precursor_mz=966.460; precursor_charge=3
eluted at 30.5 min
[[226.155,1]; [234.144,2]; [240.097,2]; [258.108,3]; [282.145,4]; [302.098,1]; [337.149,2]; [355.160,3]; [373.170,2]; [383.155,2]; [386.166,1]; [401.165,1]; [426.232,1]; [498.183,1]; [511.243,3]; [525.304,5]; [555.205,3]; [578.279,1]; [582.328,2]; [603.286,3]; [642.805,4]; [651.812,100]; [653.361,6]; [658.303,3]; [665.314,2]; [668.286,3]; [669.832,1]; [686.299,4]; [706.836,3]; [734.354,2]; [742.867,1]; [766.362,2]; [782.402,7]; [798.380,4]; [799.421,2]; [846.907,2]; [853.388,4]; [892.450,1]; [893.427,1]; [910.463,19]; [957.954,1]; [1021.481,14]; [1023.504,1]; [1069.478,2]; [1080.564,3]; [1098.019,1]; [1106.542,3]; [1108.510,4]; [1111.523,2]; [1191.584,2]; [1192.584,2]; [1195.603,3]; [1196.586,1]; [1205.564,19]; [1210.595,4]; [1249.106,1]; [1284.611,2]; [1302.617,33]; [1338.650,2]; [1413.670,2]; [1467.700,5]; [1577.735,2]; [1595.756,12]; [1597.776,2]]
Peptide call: EDGVDGLPKEAVGAEQPPSPASTSSQESK
Reliability: 99%
Chemical formula: C120H193N33O50
Matched intensity: 84%
Ion assignments: y2 (234.144); y5 (578.279); y6 (665.314); y7 (766.362); y8 (853.388); y10 (1021.481); y10++ (511.243); y11 (1108.510); y12 (1205.564); y12++ (603.286); y13 (1302.617); y13++ (651.812); y22++ (1106.542); y24++ (1191.584); y25++ (1249.106); b3 (302.098); b4 (401.165); b7 (686.299); b11 (1111.523); b12 (1210.595); b14 (1338.650); b14++ (669.832); b15 (1467.700); b15++ (734.354); b16 (1595.756); b16++ (798.380); b17++ (846.907); y13-H2O (1284.611); y13-H2O++ (642.805); y14-H2O++ (706.836); y22-NH3++ (1098.019); b4-H2O (383.155); b5-H2O (498.183); b6-H2O (555.205); b7-H2O (668.286); b9-H2O (893.427); b12-H2O (1192.584); b16-H2O (1577.735); a4 (373.170); a7 (658.303); PK internal (226.155); EQ-H2O internal (240.097); EQ internal (258.108); PPS internal (282.145); EQP-H2O internal (337.149); EQP internal (355.160); GAEQ internal (386.166); PKEA internal (426.232); PKEAV internal (525.304); PKEAVG internal (582.328)

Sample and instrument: Fragmentation: HCD. The sample consists of synthetic peptides.